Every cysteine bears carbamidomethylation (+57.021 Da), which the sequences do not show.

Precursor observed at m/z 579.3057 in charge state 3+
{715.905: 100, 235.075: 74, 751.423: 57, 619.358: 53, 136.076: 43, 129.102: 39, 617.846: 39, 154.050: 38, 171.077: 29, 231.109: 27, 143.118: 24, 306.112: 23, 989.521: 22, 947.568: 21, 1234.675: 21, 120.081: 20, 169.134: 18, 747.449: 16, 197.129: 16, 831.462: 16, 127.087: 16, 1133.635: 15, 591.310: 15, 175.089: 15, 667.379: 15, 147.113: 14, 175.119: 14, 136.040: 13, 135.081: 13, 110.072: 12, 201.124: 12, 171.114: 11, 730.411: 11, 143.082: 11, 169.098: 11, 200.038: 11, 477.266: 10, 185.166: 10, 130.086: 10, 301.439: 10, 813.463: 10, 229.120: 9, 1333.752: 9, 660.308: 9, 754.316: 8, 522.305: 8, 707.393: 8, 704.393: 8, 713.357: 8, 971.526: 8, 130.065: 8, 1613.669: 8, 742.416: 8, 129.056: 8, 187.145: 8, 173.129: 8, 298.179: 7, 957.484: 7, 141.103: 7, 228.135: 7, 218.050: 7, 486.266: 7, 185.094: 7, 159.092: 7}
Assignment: SM[Oxidation]APVTGESIKPFISR [confident, 99%]
Monoisotopic mass: 1734.8975 Da | Error: -1.3 ppm | Cleavage: one end was not made by the enzyme
Explained peaks: 715.905 = y13++ | 235.075 = b2 | 751.423 = y14++ | 619.358 = y5 | 617.846 = y11++ | 171.077 = b2-CH4SO | 306.112 = b3 | 947.568 = y8 | 1234.675 = y11 | 120.081 = Imm-F | 169.134 = int. PV-CO | 747.449 = y6 | 197.129 = int. PV | 1133.635 = y10 | 667.379 = y12++ | 175.119 = y1 | 201.124 = int. VT | 169.098 = int. AP | 1333.752 = y12 | 660.308 = b7 | 522.305 = y4 | 707.393 = y13-NH3++ | 742.416 = y14-H2O++ | 173.129 = int. VT-CO | 298.179 = int. PVT | 141.103 = int. AP-CO

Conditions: The sample material stems from Danio rerio. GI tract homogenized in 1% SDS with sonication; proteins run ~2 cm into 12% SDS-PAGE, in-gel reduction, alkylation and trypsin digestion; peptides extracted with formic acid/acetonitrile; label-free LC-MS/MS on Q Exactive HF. Recorded for this sample: material: gastrointestinal tract. The proteins underwent trypsin digestion. Instrument and fragmentation method: Q Exactive HF, HCD.